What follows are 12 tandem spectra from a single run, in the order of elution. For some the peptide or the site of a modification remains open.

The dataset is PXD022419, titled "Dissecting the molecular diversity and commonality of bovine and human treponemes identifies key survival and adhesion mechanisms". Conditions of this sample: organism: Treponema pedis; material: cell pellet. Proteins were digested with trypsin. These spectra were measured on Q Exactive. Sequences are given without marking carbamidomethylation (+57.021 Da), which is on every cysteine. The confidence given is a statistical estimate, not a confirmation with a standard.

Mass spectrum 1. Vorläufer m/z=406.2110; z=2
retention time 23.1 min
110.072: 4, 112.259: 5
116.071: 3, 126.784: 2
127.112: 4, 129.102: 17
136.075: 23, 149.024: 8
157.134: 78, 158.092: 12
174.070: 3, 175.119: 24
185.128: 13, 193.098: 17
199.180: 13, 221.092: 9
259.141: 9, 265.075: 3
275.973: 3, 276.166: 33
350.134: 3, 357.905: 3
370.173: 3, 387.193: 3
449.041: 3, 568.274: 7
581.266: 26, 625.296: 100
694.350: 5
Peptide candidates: not identified
Neutral mass: 810.407 Da

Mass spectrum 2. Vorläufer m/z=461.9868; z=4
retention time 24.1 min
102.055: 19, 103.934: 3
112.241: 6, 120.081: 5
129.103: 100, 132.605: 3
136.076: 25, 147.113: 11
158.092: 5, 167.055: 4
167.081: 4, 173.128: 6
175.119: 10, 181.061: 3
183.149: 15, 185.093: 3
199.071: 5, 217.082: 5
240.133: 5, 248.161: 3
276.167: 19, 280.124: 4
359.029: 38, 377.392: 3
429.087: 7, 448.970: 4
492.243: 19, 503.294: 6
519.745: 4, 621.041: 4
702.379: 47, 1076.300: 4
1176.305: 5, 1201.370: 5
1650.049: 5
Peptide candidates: no peptide assigned
Neutral mass: 1843.918 Da

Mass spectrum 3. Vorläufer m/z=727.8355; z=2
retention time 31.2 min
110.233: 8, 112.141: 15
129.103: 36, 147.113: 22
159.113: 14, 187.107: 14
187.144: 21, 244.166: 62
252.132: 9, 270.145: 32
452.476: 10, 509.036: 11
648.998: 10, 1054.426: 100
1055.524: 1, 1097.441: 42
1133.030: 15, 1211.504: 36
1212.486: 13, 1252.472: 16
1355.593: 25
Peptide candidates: unidentified
Neutral mass: 1453.656 Da

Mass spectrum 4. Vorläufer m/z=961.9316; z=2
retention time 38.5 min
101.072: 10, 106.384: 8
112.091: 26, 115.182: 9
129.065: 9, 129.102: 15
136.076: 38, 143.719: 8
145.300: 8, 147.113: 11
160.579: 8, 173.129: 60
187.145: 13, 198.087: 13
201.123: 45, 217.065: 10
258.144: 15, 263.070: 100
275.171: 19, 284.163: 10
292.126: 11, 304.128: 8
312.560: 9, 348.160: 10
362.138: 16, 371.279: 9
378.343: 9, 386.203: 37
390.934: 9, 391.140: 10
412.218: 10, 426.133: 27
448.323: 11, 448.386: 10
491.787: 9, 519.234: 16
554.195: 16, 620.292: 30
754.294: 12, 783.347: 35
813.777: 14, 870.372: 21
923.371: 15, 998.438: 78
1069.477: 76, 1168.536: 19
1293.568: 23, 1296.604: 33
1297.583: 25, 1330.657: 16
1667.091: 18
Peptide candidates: none found
Neutral mass: 1921.849 Da
A peptide near this m/z would explain some peaks: TVM(ox)DYGAVAGASYTDEQK (2+, m/z 961.43): y1 147.113; b2 201.123; y2 275.171; b3 348.160; y5 620.292; y6 783.347; y9 998.438; y10 1069.477; y13 1296.604

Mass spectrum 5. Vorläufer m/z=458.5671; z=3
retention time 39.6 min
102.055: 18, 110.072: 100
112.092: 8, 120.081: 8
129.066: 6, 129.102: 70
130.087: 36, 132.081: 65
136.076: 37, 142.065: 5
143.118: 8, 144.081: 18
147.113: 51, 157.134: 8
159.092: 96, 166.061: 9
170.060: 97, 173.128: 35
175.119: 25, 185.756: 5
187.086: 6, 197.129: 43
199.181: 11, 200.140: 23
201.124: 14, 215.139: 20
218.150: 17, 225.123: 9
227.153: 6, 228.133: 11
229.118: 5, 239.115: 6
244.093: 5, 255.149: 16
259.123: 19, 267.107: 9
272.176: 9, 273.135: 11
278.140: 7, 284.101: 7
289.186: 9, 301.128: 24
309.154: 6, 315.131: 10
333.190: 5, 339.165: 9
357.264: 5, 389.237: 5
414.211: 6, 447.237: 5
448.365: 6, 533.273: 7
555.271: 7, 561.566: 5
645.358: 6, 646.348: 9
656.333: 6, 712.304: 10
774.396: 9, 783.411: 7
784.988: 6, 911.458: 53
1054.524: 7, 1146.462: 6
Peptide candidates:
1. WIYHELNEAAK, confident, 98%
Calculated mass: 1372.6776 Da; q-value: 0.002; Neutral mass: 1372.679 Da
Peaks accounted for: y1 147.113; y2 218.150; y3 289.186; y6 645.358; y7 774.396; y8 911.458; y1-H2O 129.102; y1-NH3 130.087; y2-H2O 200.140; y2-NH3 201.124; a2 272.176; int. NEA 315.131; int. IYH 414.211; immonium E 102.055; immonium H 110.072; immonium Y 136.076; immonium W 159.092

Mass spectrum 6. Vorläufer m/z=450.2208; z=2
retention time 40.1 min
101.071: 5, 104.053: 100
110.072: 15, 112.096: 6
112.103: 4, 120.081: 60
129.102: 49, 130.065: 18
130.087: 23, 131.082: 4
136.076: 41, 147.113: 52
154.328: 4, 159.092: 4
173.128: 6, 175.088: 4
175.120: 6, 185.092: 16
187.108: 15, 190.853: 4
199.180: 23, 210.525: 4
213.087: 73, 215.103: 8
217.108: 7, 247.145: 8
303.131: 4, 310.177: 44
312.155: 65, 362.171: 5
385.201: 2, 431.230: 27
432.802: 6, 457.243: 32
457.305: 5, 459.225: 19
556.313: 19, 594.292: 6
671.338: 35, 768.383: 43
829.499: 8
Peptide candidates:
1. MPDVFYK, confident, 98%
Calculated mass: 898.4259 Da; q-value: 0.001; Neutral mass: 898.427 Da
Peaks accounted for: y1 147.113; y2 310.177; y3 457.243; y4 556.313; y5 671.338; y1-H2O 129.102; y1-NH3 130.087; int. PD-CO 185.092; int. DV-CO 187.108; int. PD 213.087; int. DV 215.103; int. VF 247.145; int. PDV 312.155; int. DVF 362.171; int. PDVF 459.225; immonium M 104.053; immonium F 120.081; immonium Y 136.076

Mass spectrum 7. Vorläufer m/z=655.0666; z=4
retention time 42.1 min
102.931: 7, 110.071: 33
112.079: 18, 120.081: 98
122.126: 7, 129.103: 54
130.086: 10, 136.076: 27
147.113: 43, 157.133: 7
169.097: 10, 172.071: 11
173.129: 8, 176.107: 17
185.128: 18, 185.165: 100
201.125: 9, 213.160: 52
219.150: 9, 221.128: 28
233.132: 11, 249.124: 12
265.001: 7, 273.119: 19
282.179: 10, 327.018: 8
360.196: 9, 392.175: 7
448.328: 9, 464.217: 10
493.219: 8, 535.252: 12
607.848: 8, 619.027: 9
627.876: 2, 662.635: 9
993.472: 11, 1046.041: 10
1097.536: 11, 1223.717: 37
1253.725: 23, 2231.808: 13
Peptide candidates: unassigned
Neutral mass: 2616.237 Da

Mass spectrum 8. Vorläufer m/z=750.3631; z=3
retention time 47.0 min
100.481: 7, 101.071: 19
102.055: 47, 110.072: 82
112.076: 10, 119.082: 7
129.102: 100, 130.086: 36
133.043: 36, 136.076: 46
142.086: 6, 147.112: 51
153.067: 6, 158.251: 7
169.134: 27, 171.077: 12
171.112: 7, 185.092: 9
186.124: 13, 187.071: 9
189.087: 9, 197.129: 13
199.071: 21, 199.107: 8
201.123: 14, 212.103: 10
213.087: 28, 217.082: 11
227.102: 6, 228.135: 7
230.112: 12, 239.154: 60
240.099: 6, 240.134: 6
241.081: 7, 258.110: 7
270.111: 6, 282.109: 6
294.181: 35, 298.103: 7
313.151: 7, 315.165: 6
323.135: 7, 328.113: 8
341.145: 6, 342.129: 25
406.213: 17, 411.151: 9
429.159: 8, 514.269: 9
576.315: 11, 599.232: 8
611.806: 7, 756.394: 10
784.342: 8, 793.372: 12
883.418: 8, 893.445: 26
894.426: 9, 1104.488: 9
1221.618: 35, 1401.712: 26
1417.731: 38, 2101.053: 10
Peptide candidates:
1. ESETQEGAPVSLQHYGIEFK, probable, 90%
Calculated mass: 2248.0648 Da; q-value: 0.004; Neutral mass: 2248.067 Da
Peaks accounted for: y1 147.112; y2 294.181; y6 756.394; y7 893.445; y10 1221.618; y12 1417.731; b2 217.082; y1-H2O 129.102; y1-NH3 130.086; b2-H2O 199.071; b3-H2O 328.113; b4-H2O 429.159; a1 102.055; a2 189.087; int. PV-CO 169.134; int. GI 171.112; int. EG 187.071; int. PV 197.129; int. SL 201.123; int. TQ-H2O 212.103; int. TQ 230.112; int. QE-H2O 240.099; int. QE 258.110; immonium Q 101.071; immonium H 110.072; immonium Y 136.076

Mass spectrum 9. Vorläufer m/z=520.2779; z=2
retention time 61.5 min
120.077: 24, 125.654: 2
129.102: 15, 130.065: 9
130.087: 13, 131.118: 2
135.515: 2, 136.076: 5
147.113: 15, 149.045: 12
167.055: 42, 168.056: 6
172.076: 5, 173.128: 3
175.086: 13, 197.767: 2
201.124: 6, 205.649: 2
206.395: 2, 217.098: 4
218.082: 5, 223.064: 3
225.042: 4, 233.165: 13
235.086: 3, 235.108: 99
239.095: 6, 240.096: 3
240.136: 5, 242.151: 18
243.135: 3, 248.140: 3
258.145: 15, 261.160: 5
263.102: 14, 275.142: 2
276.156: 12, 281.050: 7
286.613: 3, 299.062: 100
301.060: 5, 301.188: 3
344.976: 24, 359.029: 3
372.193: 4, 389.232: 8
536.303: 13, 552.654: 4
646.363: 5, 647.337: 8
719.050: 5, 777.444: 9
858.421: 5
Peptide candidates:
1. DFIQFLEK, possible, 60%
Neutral mass: 1038.541 Da
Peaks accounted for: y1 147.113; y2 276.156; y4 536.303; y6 777.444; y6 2+ 389.232; b2 263.102; y1-H2O 129.102; y1-NH3 130.087; y2-H2O 258.145; y5-H2O 646.363; y5-NH3 647.337; a2 235.108

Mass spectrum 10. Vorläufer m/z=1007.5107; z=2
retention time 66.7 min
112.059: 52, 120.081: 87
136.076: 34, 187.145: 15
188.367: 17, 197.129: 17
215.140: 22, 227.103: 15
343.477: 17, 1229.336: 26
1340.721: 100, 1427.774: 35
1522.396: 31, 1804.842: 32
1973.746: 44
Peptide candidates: not identified
Neutral mass: 2013.007 Da

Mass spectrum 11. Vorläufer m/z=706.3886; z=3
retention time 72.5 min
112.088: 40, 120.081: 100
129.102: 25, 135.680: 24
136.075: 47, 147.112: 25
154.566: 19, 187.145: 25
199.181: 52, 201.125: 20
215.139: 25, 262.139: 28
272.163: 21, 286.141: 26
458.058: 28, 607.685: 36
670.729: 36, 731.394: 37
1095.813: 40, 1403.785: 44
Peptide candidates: no peptide assigned
Neutral mass: 2116.144 Da

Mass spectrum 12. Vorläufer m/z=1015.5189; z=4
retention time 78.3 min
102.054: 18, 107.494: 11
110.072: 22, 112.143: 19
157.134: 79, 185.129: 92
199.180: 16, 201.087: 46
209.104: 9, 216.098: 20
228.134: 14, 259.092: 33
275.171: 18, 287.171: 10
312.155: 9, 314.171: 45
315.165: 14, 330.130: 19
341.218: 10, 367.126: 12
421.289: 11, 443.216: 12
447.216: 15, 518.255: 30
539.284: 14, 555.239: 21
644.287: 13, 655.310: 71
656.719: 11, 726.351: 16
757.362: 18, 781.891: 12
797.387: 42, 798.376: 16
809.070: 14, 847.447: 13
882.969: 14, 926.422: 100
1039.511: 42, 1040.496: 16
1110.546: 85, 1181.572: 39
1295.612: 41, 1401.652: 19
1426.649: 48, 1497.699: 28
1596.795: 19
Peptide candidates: none found
Neutral mass: 4058.046 Da